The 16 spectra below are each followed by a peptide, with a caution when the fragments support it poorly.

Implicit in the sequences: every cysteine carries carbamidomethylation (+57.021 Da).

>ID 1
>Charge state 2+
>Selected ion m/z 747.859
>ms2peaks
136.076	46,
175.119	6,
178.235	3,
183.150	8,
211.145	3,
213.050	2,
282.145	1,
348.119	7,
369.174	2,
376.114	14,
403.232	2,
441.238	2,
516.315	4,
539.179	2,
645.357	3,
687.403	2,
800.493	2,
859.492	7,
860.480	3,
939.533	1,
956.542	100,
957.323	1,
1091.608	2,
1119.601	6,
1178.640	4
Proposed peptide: DN[Ammonia-loss]YYPITEILDR [75%]
Labelled peaks:
m/z 136.076: immonium Y
m/z 175.119: y1
m/z 183.150: int(PI-28)
m/z 211.145: int(PI)
m/z 213.050: b2
m/z 348.119: a3
m/z 376.114: b3
m/z 403.232: y3
m/z 441.238: int(PITE)
m/z 516.315: y4
m/z 539.179: b4
m/z 645.357: y5
m/z 859.492: y7
m/z 956.542: y8
m/z 1119.601: y9

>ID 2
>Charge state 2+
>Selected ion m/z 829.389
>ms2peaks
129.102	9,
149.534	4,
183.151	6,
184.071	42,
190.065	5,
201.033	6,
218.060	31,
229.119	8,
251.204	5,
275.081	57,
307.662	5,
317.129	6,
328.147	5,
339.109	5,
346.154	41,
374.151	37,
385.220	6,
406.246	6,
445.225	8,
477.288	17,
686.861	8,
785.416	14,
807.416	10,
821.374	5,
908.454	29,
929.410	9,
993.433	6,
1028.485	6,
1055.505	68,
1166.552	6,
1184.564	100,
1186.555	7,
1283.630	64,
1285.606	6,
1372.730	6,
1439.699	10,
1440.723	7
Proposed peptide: GCGVVEFTNSEAMKK via the M+1 peak [99%]
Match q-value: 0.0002
Protein match: Myelin expression factor 2 isoform X1 (LOC113503358, A0A7E5WK18)
Labelled peaks:
m/z 129.102: y1-18
m/z 190.065: a2
m/z 218.060: b2
m/z 229.119: int(VE)
m/z 275.081: b3
m/z 317.129: int(CGV)
m/z 346.154: a4
m/z 374.151: b4
m/z 406.246: y3
m/z 477.288: y4
m/z 807.416: y7
m/z 908.454: y8
m/z 1166.552: y10-18
m/z 1184.564: y10
m/z 1283.630: y11

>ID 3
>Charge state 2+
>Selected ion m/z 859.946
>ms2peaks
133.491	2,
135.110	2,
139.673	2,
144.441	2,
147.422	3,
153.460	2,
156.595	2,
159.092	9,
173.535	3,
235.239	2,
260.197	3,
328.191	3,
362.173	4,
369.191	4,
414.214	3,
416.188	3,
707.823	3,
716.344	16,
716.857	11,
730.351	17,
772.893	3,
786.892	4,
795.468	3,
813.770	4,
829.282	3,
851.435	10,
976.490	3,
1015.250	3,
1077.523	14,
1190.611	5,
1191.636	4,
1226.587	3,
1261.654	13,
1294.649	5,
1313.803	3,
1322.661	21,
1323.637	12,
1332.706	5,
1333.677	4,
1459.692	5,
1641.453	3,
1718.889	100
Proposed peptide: ISWAALTESVQNHIK with a sodium ion in place of a proton (+21.982 Da); the site is not settled [90%]
Protein match: thioredoxin-disulfide reductase (NADPH) (LOC113504568, A0A7E5WPX5)
Labelled peaks:
m/z 159.092: immonium W
m/z 260.197: y2
m/z 369.191: b3-18
m/z 730.351: b13(2+)
m/z 786.892: b14(2+)
m/z 851.435: precursor-17(2+)
m/z 976.490: y8
m/z 1077.523: y9
m/z 1190.611: y10
m/z 1261.654: y11
m/z 1294.649: a12
m/z 1322.661: b12
m/z 1332.706: y12
m/z 1459.692: b13
m/z 1718.889: precursor

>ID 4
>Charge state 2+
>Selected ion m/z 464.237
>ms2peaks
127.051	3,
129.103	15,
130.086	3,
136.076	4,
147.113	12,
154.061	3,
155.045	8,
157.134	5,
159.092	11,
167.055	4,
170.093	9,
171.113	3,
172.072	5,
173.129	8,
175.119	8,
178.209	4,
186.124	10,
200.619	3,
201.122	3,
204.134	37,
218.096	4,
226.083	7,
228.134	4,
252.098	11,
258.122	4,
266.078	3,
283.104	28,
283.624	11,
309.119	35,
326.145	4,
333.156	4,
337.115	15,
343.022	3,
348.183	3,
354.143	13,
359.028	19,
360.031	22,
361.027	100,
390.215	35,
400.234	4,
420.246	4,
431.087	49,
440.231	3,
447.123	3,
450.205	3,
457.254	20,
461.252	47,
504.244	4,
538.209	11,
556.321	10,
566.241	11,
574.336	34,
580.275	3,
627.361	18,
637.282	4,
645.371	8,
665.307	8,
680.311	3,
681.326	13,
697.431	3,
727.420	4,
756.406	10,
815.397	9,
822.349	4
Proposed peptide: GNQ[Ammonia-loss]ALAWGK [50%] or GN[Ammonia-loss]QALAWGK [20%]
The site of the modification is ambiguous.
Labelled peaks for the leading candidate:
m/z 129.103: y1-18
m/z 130.086: y1-17
m/z 147.113: y1
m/z 154.061: b2-18
m/z 155.045: b2-17
m/z 159.092: immonium W
m/z 172.072: b2
m/z 186.124: y2-18
m/z 204.134: y2
m/z 266.078: b3-17
m/z 283.104: b3
m/z 326.145: a4
m/z 337.115: b4-17
m/z 354.143: b4
m/z 390.215: y3
m/z 461.252: y4
m/z 574.336: y5
m/z 645.371: y6
m/z 756.406: y7

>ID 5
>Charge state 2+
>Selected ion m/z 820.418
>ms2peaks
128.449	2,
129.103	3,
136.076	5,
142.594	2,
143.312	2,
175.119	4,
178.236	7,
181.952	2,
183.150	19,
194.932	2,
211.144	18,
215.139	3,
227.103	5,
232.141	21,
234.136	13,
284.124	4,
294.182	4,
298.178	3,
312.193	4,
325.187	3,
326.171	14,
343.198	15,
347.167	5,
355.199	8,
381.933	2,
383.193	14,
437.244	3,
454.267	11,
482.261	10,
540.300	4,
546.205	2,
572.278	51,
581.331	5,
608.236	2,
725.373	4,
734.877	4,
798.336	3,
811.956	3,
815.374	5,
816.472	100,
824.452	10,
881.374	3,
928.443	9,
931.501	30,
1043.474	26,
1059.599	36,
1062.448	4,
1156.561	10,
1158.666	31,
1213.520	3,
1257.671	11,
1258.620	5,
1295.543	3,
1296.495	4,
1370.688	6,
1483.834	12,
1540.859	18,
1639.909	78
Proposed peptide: TAPLTLDLQDPQN[Deamidated]GR [99%]
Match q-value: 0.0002
Protein match: non-specific serine/threonine protein kinase (LOC113505113, A0A7E5WRM7)
Labelled peaks:
m/z 175.119: y1
m/z 232.141: y2
m/z 294.182: int(PLT-18)
m/z 312.193: int(PLT)
m/z 347.167: y3
m/z 540.300: int(PLTLD)
m/z 572.278: y5
m/z 725.373: y13-18(2+)
m/z 798.336: y7-17
m/z 815.374: y7
m/z 928.443: y8
m/z 1043.474: y9
m/z 1156.561: y10
m/z 1370.688: y12

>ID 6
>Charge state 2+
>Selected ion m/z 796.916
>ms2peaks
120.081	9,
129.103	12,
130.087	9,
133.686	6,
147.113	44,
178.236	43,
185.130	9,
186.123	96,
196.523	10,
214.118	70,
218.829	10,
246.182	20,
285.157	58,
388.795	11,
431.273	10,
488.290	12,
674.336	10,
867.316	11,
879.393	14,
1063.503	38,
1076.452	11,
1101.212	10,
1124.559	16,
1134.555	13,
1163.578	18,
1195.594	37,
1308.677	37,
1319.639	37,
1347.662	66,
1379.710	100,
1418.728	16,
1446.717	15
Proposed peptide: NVALADQIESVNAVK, carrying a sodium ion in place of a proton (+21.982 Da) at an undetermined site [90%]
Protein match: Bystin (LOC113492674, A0A7E5VCQ9)
Labelled peaks:
m/z 129.103: y1-18
m/z 130.087: y1-17
m/z 147.113: y1
m/z 185.130: int(AL)
m/z 186.123: a2
m/z 214.118: b2
m/z 246.182: y2
m/z 285.157: b3
m/z 1063.503: b10
m/z 1124.559: y10
m/z 1195.594: y11
m/z 1308.677: y12
m/z 1347.662: b13
m/z 1379.710: y13
m/z 1418.728: a14
m/z 1446.717: b14

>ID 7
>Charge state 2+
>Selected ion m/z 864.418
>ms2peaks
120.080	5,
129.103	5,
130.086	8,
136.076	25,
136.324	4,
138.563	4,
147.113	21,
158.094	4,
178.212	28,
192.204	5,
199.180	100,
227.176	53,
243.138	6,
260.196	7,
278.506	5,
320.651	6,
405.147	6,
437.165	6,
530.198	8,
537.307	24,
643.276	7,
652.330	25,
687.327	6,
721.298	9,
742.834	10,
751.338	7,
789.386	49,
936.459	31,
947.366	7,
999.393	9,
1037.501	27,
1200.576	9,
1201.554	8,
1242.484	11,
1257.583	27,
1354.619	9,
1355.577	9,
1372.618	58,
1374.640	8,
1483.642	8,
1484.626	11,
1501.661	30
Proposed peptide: LLEN[Deamidated]GYTFHDYNIK [99%]
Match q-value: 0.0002
Labelled peaks:
m/z 120.080: immonium F
m/z 129.103: y1-18
m/z 130.086: y1-17
m/z 136.076: immonium Y
m/z 147.113: y1
m/z 199.180: a2
m/z 227.176: b2
m/z 260.196: y2
m/z 437.165: int(N[Deamidated]GYT)
m/z 530.198: int(HDYN)
m/z 537.307: y4
m/z 652.330: y5
m/z 742.834: y12-17(2+)
m/z 751.338: y12(2+)
m/z 789.386: y6
m/z 936.459: y7
m/z 1037.501: y8
m/z 1200.576: y9
m/z 1257.583: y10
m/z 1354.619: b11
m/z 1355.577: y11-17
m/z 1372.618: y11
m/z 1483.642: y12-18
m/z 1484.626: y12-17
m/z 1501.661: y12

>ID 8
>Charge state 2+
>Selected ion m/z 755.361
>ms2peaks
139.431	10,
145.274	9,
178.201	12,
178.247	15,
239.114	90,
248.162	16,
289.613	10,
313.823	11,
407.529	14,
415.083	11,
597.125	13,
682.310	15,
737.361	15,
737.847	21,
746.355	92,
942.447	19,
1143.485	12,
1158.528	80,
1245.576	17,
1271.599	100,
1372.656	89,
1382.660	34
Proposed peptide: HTLSETNVATGETK plus a sodium ion in place of a proton (+21.982 Da), site not determined [40%]
Labelled peaks:
m/z 239.114: b2
m/z 248.162: y2
m/z 682.310: b13(2+)
m/z 746.355: precursor-18(2+)
m/z 942.447: y9
m/z 1158.528: y11
m/z 1271.599: y12
m/z 1372.656: y13

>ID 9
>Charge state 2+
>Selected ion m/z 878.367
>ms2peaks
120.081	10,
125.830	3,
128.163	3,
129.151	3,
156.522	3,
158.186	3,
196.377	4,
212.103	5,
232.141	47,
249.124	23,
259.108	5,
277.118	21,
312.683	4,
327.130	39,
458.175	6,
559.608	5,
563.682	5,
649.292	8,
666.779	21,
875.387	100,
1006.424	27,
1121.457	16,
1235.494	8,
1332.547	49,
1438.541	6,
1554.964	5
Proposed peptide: EFFPNDMPESNTN[Deamidated]GR [98%]
Labelled peaks:
m/z 120.081: immonium F
m/z 212.103: int(PN)
m/z 232.141: y2
m/z 249.124: a2
m/z 259.108: b2-18
m/z 277.118: b2
m/z 327.130: int(PND)
m/z 649.292: y6
m/z 666.779: y12(2+)
m/z 875.387: y8
m/z 1006.424: y9
m/z 1121.457: y10
m/z 1235.494: y11
m/z 1332.547: y12

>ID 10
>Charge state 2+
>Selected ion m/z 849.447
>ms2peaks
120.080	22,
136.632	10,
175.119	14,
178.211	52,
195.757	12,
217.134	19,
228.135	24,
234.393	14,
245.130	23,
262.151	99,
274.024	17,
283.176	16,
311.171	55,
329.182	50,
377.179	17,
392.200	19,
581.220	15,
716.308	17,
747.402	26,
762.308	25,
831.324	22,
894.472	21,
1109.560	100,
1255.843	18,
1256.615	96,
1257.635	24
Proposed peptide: LNTLFSQFGVITN[Deamidated]SR [99%]
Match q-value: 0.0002
Protein match: ELAV-like protein 1 (LOC113503984, A0A7E5WME7)
Labelled peaks:
m/z 120.080: immonium F
m/z 175.119: y1
m/z 228.135: b2
m/z 262.151: y2
m/z 311.171: b3-18
m/z 329.182: b3
m/z 377.179: y3
m/z 747.402: y7
m/z 894.472: y8
m/z 1109.560: y10
m/z 1256.615: y11

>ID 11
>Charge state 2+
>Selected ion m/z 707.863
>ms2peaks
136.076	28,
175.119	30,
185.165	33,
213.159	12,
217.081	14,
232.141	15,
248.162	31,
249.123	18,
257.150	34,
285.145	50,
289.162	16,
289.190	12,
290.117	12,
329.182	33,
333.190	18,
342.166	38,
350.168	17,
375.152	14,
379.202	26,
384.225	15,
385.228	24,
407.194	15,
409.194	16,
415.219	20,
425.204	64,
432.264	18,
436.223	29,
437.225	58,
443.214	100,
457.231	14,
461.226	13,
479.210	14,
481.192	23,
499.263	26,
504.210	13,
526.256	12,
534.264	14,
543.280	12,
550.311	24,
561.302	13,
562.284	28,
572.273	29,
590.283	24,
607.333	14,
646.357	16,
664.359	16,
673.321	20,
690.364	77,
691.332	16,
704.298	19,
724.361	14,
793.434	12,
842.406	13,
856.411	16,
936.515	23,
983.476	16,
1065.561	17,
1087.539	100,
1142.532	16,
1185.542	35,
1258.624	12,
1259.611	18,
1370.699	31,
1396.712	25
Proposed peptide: LVDEVIYEVTGR plus a sodium ion in place of a proton (+21.982 Da), site not determined [90%]
Labelled peaks:
m/z 136.076: immonium Y
m/z 175.119: y1
m/z 185.165: a2
m/z 213.159: b2
m/z 232.141: y2
m/z 333.190: y3
m/z 432.264: y4
m/z 479.210: b4
m/z 543.280: y5-18
m/z 561.302: y5
m/z 724.361: y6
m/z 936.515: y8
m/z 983.476: b8
m/z 1087.539: y9
m/z 1185.542: y10-17

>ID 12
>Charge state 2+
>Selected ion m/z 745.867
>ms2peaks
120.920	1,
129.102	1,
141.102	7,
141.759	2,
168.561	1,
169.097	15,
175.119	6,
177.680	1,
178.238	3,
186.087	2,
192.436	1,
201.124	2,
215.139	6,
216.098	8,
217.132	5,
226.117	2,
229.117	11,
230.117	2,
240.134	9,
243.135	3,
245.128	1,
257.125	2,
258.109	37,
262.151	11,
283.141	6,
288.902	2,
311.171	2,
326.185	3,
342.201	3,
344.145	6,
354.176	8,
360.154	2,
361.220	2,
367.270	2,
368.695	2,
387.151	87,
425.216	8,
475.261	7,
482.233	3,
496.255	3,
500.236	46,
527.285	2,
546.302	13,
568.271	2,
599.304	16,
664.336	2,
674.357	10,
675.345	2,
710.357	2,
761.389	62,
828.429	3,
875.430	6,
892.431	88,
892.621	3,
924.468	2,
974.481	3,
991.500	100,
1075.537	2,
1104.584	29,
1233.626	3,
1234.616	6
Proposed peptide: [Carbamyl]-DVEIVMSQANVSR [85%]
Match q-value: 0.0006
Labelled peaks:
m/z 175.119: y1
m/z 186.087: int(AN)
m/z 201.124: int(VE-28)
m/z 215.139: int(EI-28)
m/z 216.098: int(SQ)
m/z 229.117: int(VE)
m/z 243.135: int(EI)
m/z 258.109: b2
m/z 262.151: y2
m/z 342.201: int(VEI)
m/z 361.220: y3
m/z 387.151: b3
m/z 475.261: y4
m/z 496.255: y9(2+)
m/z 500.236: b4
m/z 546.302: y5
m/z 599.304: b5
m/z 674.357: y6
m/z 761.389: y7
m/z 892.431: y8
m/z 974.481: y9-17
m/z 991.500: y9
m/z 1104.584: y10
m/z 1233.626: y11

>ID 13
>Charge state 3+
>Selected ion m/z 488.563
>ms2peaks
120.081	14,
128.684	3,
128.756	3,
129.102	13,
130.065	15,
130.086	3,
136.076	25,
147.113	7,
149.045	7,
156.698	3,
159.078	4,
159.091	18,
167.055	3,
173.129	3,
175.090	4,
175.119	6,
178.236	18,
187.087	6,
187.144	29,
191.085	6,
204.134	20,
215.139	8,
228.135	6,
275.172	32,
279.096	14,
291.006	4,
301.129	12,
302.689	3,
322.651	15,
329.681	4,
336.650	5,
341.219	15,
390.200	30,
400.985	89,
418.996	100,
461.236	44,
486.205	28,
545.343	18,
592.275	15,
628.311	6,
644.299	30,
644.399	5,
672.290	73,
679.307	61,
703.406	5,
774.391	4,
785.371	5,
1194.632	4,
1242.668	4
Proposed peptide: HYGAGWLSMAN[Deamidated]AGK [99%]
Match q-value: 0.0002
Labelled peaks:
m/z 129.102: y1-18
m/z 130.086: y1-17
m/z 136.076: immonium Y
m/z 147.113: y1
m/z 159.091: immonium W
m/z 187.087: y4-17(2+)
m/z 204.134: y2
m/z 275.172: y3
m/z 301.129: b2
m/z 336.650: b6(2+)
m/z 390.200: y4
m/z 461.236: y5
m/z 486.205: b5
m/z 592.275: y6
m/z 672.290: b6
m/z 679.307: y7
m/z 774.391: y8-18
m/z 785.371: b7

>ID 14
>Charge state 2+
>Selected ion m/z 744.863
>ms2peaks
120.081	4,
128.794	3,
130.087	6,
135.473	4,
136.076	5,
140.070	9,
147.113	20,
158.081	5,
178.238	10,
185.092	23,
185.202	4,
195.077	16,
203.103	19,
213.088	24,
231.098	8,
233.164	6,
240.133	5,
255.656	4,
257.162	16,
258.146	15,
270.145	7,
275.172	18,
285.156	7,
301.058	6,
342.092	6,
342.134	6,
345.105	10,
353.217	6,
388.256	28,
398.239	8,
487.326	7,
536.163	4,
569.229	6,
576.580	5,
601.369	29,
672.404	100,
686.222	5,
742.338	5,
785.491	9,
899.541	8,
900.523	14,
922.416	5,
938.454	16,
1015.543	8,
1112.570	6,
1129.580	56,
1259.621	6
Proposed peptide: ETENDN[Deamidated]IANVLQK [95%]
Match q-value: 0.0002
Protein match: Importin-7 isoform X1 (LOC113508374, A0A7E5X1V3)
Labelled peaks:
m/z 130.087: y1-17
m/z 147.113: y1
m/z 203.103: a2
m/z 213.088: b2-18
m/z 231.098: b2
m/z 257.162: y2-18
m/z 258.146: y2-17
m/z 275.172: y2
m/z 285.156: int(ANV)
m/z 342.134: b3-18
m/z 345.105: int(NDN[Deamidated])
m/z 388.256: y3
m/z 398.239: int(IANV)
m/z 487.326: y4
m/z 601.369: y5
m/z 672.404: y6
m/z 686.222: b6-18
m/z 785.491: y7
m/z 900.523: y8
m/z 1015.543: y9
m/z 1112.570: y10-17
m/z 1129.580: y10

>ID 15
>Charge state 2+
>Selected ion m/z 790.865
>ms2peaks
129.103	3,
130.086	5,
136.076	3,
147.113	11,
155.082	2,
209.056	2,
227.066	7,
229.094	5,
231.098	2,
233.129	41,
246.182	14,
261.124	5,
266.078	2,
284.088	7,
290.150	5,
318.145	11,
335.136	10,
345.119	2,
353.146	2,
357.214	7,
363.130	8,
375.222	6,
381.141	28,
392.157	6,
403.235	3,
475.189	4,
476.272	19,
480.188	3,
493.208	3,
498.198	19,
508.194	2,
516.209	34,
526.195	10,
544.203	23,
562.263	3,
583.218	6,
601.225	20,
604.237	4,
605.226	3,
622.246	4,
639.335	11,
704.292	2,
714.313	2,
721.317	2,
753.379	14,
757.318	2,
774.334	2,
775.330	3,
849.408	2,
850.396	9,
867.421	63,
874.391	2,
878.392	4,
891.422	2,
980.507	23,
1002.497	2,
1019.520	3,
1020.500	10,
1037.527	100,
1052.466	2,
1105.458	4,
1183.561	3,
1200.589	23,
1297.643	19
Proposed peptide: EN[Ammonia-loss]GPYGINNYTEVK [75%]
Labelled peaks:
m/z 129.103: y1-18
m/z 130.086: y1-17
m/z 136.076: immonium Y
m/z 147.113: y1
m/z 155.082: int(GP)
m/z 209.056: b2-18
m/z 227.066: b2
m/z 229.094: int(NN)
m/z 231.098: int(TE)
m/z 233.129: int(PY-28)
m/z 246.182: y2
m/z 261.124: int(PY)
m/z 266.078: b3-18
m/z 284.088: b3
m/z 318.145: int(GPY)
m/z 353.146: a4
m/z 357.214: y3-18
m/z 363.130: b4-18
m/z 375.222: y3
m/z 381.141: b4
m/z 392.157: int(NNY)
m/z 476.272: y4
m/z 493.208: int(NNYT)
m/z 516.209: a5
m/z 526.195: b5-18
m/z 544.203: b5
m/z 583.218: b6-18
m/z 601.225: b6
m/z 639.335: y5
m/z 714.313: b7
m/z 753.379: y6
m/z 849.408: y7-18
m/z 850.396: y7-17
m/z 867.421: y7
m/z 980.507: y8
m/z 1019.520: y9-18
m/z 1020.500: y9-17
m/z 1037.527: y9
m/z 1105.458: b10
m/z 1183.561: y10-17
m/z 1200.589: y10
m/z 1297.643: y11

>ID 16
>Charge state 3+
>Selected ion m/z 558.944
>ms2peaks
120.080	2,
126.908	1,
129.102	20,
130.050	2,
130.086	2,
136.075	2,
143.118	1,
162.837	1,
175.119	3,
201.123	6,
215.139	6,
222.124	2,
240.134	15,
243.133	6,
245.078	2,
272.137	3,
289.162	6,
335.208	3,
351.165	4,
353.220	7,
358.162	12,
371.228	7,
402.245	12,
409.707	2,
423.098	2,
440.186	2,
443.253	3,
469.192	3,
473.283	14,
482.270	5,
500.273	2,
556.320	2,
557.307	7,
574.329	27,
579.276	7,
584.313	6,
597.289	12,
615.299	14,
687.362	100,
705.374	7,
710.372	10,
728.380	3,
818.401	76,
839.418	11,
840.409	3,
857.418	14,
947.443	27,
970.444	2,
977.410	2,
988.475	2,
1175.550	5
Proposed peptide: EKLEDLEMMT[Dehydrated]ALNR [70%]
Labelled peaks:
m/z 175.119: y1
m/z 215.139: int(LE-28)
m/z 240.134: b2-18
m/z 243.133: int(LE)
m/z 245.078: int(ED)
m/z 272.137: y2-17
m/z 289.162: y2
m/z 353.220: b3-18
m/z 358.162: int(LED)
m/z 371.228: b3
m/z 402.245: y3
m/z 409.707: y7(2+)
m/z 473.283: y4
m/z 500.273: b4
m/z 556.320: y5
m/z 579.276: y10-18(2+)
m/z 597.289: b5-18
m/z 615.299: b5
m/z 687.362: y6
m/z 710.372: b6-18
m/z 728.380: b6
m/z 818.401: y7
m/z 839.418: b7-18
m/z 840.409: b7-17
m/z 857.418: b7
m/z 947.443: y8
m/z 970.444: b8-18
m/z 988.475: b8
m/z 1175.550: y10

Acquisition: Species in the dataset: Spodoptera frugiperda and Trichoplusia ni. Protease for the digest: trypsin. Fragments with a clear isotope pattern were recalculated as singly charged ions.